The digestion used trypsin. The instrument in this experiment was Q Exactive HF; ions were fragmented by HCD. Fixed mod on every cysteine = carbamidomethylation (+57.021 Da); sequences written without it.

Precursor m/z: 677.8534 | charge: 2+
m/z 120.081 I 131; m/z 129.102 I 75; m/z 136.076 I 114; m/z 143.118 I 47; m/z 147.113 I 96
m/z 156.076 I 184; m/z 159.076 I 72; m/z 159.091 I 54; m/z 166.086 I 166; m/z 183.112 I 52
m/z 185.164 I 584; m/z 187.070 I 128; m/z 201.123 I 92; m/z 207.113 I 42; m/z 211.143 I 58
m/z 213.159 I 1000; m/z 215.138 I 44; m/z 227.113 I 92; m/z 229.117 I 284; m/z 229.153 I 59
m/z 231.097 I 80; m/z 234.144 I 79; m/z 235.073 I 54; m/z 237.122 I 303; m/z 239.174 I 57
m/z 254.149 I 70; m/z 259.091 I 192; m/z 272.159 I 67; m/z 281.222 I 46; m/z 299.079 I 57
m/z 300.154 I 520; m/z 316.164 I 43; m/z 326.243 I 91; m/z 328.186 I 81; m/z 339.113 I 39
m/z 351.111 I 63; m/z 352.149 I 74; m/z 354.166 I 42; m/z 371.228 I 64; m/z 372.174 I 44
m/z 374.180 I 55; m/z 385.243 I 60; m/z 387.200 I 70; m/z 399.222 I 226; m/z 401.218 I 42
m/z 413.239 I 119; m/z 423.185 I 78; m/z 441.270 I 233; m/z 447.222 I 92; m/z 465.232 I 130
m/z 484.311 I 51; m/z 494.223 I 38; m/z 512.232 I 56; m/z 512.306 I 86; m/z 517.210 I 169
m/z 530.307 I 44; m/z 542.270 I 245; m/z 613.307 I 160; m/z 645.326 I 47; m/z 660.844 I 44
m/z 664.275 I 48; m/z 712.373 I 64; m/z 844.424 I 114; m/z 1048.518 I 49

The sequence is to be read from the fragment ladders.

The neutral mass is 1353.692 Da for the 2+ precursor at m/z 677.8534.

y series, C-terminal residue first, counted from water plus a proton (19.018):
y1 156.076: +137.058 = H
y2 227.113: +71.037 = A
y3 374.180: +147.067 = F
y5 542.270: +168.090 = a gap that fits A + P (order open)
y6 613.307: +71.037 = A
y7 712.373: +99.066 = V
Going from the last y ion to the whole peptide (MH+): 642.33 = a stretch that the mass alone does not identify

b fragments, read from the N-terminus, starting with one proton (1.007):
b2 259.091: +258.084 = perhaps E + E
b3 372.174: +113.083 = L/I

From b 372.174, y 712.373 and the neutral mass: 271.16 = a stretch that the mass alone does not identify

From these steps alone: [gap 258.084]L[gap 271.16]VA[gap 168.090]FAH. I and L are not distinguished.

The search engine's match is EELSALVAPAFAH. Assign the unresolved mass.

258.084 = EE (calculated 258.085)
271.16 = SAL (calculated 271.153)
168.090 = PA (calculated 168.090)
The peptide's calculated mass is 1353.693 Da.

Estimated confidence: almost certain
Peaks accounted for:
mz,ion
542.270,y5
259.091,b2
156.076,y1
613.307,y6
120.081,immonium F
227.113,y2
231.097,a2
712.373,y7
512.232,b5-H2O
374.180,y3
372.174,b3
354.166,b3-H2O